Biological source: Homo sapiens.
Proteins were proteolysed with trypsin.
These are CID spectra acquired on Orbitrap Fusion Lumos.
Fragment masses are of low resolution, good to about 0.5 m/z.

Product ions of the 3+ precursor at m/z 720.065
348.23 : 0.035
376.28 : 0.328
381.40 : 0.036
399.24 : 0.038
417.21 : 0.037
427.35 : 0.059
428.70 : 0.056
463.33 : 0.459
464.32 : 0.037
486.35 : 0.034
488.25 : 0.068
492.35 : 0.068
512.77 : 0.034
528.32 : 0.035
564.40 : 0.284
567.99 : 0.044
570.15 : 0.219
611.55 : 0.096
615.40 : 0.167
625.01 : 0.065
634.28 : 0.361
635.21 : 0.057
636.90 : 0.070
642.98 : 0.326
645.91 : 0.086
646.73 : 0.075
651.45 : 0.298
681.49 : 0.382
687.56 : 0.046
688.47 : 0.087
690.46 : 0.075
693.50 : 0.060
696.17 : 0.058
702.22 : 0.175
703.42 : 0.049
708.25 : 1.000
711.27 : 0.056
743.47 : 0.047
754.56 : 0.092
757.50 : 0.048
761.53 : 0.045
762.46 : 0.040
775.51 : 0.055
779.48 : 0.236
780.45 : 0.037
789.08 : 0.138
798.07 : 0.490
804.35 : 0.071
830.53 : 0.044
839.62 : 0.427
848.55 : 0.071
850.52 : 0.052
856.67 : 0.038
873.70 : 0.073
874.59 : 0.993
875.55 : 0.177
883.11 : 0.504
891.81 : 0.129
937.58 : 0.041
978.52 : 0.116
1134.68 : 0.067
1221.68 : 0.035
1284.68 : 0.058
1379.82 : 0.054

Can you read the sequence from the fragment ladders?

The 3+ precursor ion, m/z 720.065, has neutral mass 2157.173 Da.

The y series is read from the C-terminus and starts from water plus a proton (19.018):
y1 376.28: +357.26 = K(+229.16)
y2 463.33: +87.05 = S
y3 564.40: +101.07 = T
y4 651.45: +87.05 = S
y5 779.48: +128.03 = Q
y6 850.52: +71.04 = A
y7 937.58: +87.06 = S
y? 1284.68: +347.10 = an unassigned stretch
Gap from the last y ion to MH+: 873.50 = an unassigned stretch

b series, N-terminal residue first, counted from a proton (1.007):
b2 492.35: +491.34 = tentatively D + F, or D + M(+15.99), or M + M, or V + Y, after taking off the terminal +229.16, order unknown
b4 688.47: +196.12 = tentatively P + V, order unknown
b5 775.51: +87.04 = S
b6 874.59: +99.08 = V
b8 1134.68: +260.09 = tentatively E + M, or F + L/I, or L/I + M(+15.99), or P + Y, order unknown
b9 1221.68: +87.00 = S
b11 1379.82: +158.14 = tentatively A + S, or G + T, order unknown

Reading, N- to C-terminus: (491.34 Da)(196.12 Da)SV(260.09 Da)SSAQSTSK(tmt) (unresolved stretches are given as masses).

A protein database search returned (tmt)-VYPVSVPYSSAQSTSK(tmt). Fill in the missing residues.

491.34: (tmt)-VY, 491.295 by calculation
196.12: PV, 196.121 by calculation
260.09: PY, 260.116 by calculation
The peptide's calculated mass is 2157.172 Da.

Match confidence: 0.99
Ion assignments:
- 376.28: y1
- 463.33: y2
- 564.40: y3
- 651.45: y4
- 779.48: y5
- 850.52: y6
- 937.58: y7
- 512.77: y8++
- 1284.68: y10
- 642.98: y10++
- 492.35: b2
- 688.47: b4
- 775.51: b5
- 874.59: b6
- 1134.68: b8
- 567.99: b8++
- 1221.68: b9
- 611.55: b9++
- 1379.82: b11
- 690.46: b11++
- 754.56: b12++
- 798.07: b13++
- 848.55: b14++
- 891.81: b15++
- 761.53: y5-H2O
- 757.50: b5-H2O
- 645.91: b10-H2O++
- 681.49: b11-H2O++
- 789.08: b13-H2O++
- 839.62: b14-H2O++
- 883.11: b15-H2O++
- 780.45: y5 iso1
- 875.55: b6 iso1